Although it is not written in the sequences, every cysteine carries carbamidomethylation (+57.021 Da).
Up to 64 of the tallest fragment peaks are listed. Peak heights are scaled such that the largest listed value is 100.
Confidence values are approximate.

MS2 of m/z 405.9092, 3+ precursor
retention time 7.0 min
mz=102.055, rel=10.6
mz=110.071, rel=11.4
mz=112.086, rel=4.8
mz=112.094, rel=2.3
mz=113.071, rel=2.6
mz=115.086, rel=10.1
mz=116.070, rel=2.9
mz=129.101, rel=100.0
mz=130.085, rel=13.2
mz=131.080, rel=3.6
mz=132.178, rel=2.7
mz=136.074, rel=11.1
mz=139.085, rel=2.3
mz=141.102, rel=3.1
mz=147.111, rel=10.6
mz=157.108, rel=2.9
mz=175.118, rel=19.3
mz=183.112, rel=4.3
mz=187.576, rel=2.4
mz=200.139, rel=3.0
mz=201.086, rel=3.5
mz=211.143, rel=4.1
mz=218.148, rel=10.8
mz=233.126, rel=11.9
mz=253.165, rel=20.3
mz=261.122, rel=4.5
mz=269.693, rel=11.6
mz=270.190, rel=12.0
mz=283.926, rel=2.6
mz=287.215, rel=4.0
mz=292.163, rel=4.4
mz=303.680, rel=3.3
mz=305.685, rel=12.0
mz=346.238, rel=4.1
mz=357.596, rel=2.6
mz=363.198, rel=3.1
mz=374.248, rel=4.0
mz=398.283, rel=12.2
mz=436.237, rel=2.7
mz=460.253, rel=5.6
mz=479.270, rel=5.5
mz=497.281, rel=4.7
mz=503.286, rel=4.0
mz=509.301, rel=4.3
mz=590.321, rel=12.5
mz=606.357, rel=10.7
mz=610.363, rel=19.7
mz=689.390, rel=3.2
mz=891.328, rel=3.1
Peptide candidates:
1. LRKPDPYKAK (99%)
PTMs: none
Chemical formula: C56H94N16O14
Theoretical neutral mass: 1214.7135 Da
Precursor error: -6.4 ppm
Bond coverage: 7 of 9
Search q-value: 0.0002
Protein: Large ribosomal subunit protein uL6 (rplF, P46786)
Species: Streptomyces coelicolor
Neutral mass: 1214.706 Da
Order not shown by the fragments: L1-R2, P4-D5
Peak identities:
112.086	R-NH3 immonium
129.101	y1-H2O
130.085	y1-NH3
136.074	Y immonium
147.111	y1
200.139	y2-H2O
218.148	y2
253.165	b2-NH3
270.190	b2
303.680	y5(2+)
305.685	b5(2+)
346.238	y3
363.198	int(YKA)
398.283	b3
460.253	int(PYKA)
497.281	int(RKPD)
509.301	y4
606.357	y5
610.363	b5

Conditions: Source species: Streptomyces coelicolor A3(2). The study tests whether the antibiotic-responsive transcription factor WblC (WhiB7) changes the protein composition of ribosomes during tetracycline stress in Streptomyces coelicolor. 70S ribosome fractions from untreated wild type, tetracycline-treated wild type and tetracycline-treated ΔwblC cells were compared by label-free quantitative proteomics. Sample conditions: strain: A3(2); material: 70S ribosome fraction; genotype: wild type; treatment: untreated. Enzyme: trypsin. Fragment spectra were generated by HCD and measured on Q Exactive.